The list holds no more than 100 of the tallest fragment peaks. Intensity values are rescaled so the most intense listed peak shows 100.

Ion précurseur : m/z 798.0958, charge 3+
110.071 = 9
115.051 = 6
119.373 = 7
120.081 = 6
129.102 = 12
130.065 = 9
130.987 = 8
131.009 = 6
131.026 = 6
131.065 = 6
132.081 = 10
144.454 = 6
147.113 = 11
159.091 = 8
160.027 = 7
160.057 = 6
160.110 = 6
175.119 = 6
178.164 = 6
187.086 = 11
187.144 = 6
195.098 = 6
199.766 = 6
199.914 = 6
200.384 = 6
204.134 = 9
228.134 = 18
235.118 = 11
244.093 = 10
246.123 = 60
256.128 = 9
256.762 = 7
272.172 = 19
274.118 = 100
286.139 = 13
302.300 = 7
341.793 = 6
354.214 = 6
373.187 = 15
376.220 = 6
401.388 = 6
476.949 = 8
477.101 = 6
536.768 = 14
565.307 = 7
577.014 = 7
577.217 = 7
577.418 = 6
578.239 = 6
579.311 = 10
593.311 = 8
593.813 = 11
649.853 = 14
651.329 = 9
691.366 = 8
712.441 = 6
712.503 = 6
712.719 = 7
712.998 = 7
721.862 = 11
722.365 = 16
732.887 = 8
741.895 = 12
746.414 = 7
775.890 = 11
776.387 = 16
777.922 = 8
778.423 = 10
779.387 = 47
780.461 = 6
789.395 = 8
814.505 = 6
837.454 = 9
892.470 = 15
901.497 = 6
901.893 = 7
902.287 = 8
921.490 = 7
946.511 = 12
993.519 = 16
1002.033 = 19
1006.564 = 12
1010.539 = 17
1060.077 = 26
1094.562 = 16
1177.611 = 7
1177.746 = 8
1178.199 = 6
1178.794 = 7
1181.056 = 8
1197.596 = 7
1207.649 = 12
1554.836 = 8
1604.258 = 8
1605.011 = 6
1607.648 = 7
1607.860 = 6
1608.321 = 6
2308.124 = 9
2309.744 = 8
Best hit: SWVQVTHPHILTTLGASSTTAGK
Confidence: 99%
Modifications: none
Molecular formula: C106H170N30O33
Theoretical neutral mass: 2391.2547 Da
Error: +4.6 ppm
Explained intensity: 52%
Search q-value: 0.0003
Observed mass: 2391.266 Da
Fragment ions: immonium H (110.07); y1-H2O (129.10); y1 (147.11); immonium W (159.09); y2 (204.13); int(VQ) (228.13); int(HP) (235.12); a2 (246.12); b2 (274.12); b3 (373.19); y4 (376.22); b9++ (536.77); b10++ (593.31); b10++ isotope (593.81); b11++ (649.85); y7 (651.33); b12-H2O++ (691.37); y8 (722.37); b13-H2O++ (741.90); y16++ (777.92); y16++ isotope (778.42); y9 (779.39); y17-H2O++ (837.45); y10 (892.47); y19++ (946.51); y11 (993.52); y20-NH3++ (1002.03); y20++ (1010.54); y21++ (1060.08); y12 (1094.56); y13 (1207.65); y16 (1554.84)

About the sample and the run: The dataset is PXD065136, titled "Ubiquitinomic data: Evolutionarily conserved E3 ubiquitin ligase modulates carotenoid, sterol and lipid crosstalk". The sample comes from Phaffia rhodozyma. Sample details: strain: CBS 6938; material: cells; time: 12 h culture; extract: K-ε-GG ubiquitin remnant peptide enrichment. The enzyme used for digestion was trypsin. The measurements used Q Exactive HF-X as the mass spectrometer and HCD for fragmentation.